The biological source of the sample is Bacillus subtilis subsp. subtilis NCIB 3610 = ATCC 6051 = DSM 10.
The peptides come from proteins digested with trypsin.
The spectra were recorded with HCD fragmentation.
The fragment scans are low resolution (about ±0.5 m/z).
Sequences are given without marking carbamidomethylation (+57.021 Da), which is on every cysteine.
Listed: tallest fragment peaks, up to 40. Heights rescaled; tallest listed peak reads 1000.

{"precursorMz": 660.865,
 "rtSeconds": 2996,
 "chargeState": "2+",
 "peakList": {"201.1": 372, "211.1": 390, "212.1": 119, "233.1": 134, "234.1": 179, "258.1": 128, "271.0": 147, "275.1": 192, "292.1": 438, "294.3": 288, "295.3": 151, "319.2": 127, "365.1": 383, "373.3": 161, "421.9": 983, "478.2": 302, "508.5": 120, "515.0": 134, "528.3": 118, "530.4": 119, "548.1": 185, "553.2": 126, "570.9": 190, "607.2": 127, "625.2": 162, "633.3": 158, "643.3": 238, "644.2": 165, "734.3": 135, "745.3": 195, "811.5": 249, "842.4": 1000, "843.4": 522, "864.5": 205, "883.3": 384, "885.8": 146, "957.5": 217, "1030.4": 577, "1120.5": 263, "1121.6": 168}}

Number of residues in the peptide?
Its length is 12 residues.

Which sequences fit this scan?
SIYDPPAVLFAK (confidence 99%)

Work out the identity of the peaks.
365.1: y3, 478.2: y4, 745.3: y7, 373.3: y7++, 842.4: y8, 421.9: y8++, 957.5: y9, 1120.5: y10, 201.1: b2, 548.1: a5, 1121.6: y10 isotope

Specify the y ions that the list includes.
y3, y4, y7, y8, y9 and y10.